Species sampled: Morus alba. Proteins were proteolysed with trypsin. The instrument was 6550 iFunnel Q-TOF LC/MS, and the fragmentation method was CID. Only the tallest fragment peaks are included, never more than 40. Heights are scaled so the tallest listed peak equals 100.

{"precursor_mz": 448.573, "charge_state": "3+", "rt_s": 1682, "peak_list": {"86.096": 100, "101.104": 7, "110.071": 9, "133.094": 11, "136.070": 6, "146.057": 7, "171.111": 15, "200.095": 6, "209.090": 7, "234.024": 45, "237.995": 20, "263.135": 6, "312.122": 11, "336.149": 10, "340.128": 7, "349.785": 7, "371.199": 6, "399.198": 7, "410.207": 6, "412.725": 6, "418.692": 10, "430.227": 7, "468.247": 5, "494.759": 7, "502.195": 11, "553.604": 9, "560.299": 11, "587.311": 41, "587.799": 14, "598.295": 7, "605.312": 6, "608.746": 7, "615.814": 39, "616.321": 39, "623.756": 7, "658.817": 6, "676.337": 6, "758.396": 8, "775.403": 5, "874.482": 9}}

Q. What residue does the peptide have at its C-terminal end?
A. K (lysine).

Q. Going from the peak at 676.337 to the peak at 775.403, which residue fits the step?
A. The residue mass of valine (V) is 99.068, which matches the gap of 99.066.

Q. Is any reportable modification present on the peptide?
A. No.

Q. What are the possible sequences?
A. LGGGANVVAHGYTK - 0.99

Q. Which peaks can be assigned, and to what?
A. 86.096 is imm(L/I), 110.071 is imm(H), 171.111 is b2, 430.227 is b10-17(2+), 468.247 is y4, 494.759 is y9(2+), 587.311 is y12(2+), 605.312 is y5, 615.814 is y13(2+), 676.337 is y6, 758.396 is y7-17, 775.403 is y7, 874.482 is y8

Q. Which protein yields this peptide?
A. Putative aquaporin PIP1-4 (L484_024265, W9QHC5, Morus notabilis), residues 162 to 175.

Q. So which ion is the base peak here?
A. m/z 86.096 corresponds to imm(L/I), i.e. the immonium ion of leucine or isoleucine.

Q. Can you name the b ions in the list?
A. b2.

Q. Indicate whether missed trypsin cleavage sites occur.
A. None present.